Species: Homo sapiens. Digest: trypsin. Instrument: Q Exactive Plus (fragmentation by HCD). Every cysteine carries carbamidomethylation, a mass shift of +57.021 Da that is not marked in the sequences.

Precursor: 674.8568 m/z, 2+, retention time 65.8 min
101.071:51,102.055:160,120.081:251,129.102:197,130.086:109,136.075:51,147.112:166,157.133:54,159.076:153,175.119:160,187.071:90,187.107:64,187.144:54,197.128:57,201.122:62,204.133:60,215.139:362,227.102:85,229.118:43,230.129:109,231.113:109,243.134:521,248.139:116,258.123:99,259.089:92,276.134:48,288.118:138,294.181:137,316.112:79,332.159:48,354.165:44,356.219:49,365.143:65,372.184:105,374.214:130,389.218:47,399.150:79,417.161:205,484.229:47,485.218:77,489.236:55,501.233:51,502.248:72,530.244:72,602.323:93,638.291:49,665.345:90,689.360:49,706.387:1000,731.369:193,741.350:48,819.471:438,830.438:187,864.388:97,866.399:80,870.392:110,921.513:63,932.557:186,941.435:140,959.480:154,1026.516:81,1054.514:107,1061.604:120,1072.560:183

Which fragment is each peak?
175.119: y(1) +R, 706.387: y(6), 819.471: y(7) +L, 932.557: y(8) +I, 1061.604: y(9) +E, 159.076: b(2) +TG, 288.118: b(3) +E, 417.161: b(4) +E, 530.244: b(5) +I, 689.360: y(6)-NH3, 399.150: b(4)-H2O, 502.248: a(5), 316.112: int. GEE, 332.159: int. PAY, 356.219: int. EIL, 102.055: imm(E), 136.075: imm(Y)

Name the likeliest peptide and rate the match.
1) TGEEILPAYLSR (prob. 99%)
Another precursor seems to contribute: QFLEVELDQAR [z=2] - 276.134: b(2), 374.214: y(3), 389.218: b(3), 602.323: y(5), 731.369: y(6), 830.438: y(7), 959.480: y(8), 1072.560: y(9)